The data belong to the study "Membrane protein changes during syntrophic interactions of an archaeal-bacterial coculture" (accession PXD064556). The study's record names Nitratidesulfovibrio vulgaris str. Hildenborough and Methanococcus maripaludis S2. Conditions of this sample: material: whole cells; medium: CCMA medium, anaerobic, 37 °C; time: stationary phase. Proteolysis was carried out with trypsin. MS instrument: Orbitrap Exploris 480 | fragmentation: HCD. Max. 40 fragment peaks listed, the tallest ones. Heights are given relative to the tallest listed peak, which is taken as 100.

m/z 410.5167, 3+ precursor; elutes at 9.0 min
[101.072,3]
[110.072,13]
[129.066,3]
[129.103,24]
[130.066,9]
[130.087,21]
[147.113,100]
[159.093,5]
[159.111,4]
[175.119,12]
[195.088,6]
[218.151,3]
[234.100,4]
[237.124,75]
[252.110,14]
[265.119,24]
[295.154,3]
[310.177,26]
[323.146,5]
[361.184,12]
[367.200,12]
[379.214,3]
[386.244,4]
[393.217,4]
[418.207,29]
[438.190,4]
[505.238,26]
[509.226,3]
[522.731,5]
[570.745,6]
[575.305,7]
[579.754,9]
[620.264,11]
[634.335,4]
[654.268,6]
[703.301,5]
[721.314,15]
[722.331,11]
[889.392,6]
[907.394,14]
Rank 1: AGGHWTDSGGER (high)
Modifications: none; Error: +5.0 ppm; Backbone bonds with an ion: 10 of 11; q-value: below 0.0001; From protein: Arginine decarboxylase (speA, Q72F01); Position in protein: 231-242; Organism: Nitratidesulfovibrio vulgaris; Observed mass: 1228.528 Da; Order not shown by the fragments: G10-E11
Ion assignments:
418.207,y4
505.238,y5
721.314,y7
907.394,y8
252.110,int. GGH
110.072,Imm-H
175.119,y1
361.184,y3
620.264,y6
579.754,y11(2+)
570.745,y11-H2O(2+)
522.731,y9(2+)
703.301,y7-H2O
159.093,Imm-W
323.146,b4
438.190,int. GGHW
295.154,a4
129.066,b2
101.072,a2
509.226,b5